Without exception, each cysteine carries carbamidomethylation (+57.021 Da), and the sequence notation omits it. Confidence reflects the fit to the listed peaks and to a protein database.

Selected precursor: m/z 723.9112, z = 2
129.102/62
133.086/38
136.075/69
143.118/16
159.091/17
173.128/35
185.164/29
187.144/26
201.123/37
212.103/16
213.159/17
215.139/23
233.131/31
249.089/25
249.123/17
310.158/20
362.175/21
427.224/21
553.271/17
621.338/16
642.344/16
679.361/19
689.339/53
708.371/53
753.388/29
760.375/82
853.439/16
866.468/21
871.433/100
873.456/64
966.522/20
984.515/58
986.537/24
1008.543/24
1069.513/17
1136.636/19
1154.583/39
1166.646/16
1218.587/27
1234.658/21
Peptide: LVTFLLAGISCPR
Probability correct: 0.90
Next best: none close
Precursor error: +1.0 ppm | Explained intensity: 23% | Cleavages seen: 5 of 12 | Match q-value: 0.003 | Protein: Staphylococcal nuclease domain-containing protein 1 (Tudor-SN, Q9W0S7) | Taxon: Drosophila melanogaster | Precursor neutral mass: 1445.808 Da | Order not fixed by the main ion series: L1-V2, T3-F4, G8-R13
Peak annotations: y7 = 760.375, y8 = 873.456, y6 = 689.339, a2 = 185.164, y9 = 986.537, y11 = 1234.658, b2 = 213.159

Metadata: The material is from Drosophila melanogaster. TurboID proximity labeling in Drosophila ovaries was used to map the proximal proteome of the piRNA biogenesis endoribonuclease Zucchini (Zuc). Biotinylated peptides from ovaries expressing Zuc-TurboID were compared with a control TurboID construct, here a nuclear export signal (NES) TurboID. Recorded for this sample: material: ovary; extract: streptavidin-enriched biotinylated peptides. The sample was digested using trypsin. Peptides were fragmented with HCD and the spectra were recorded on Orbitrap Eclipse.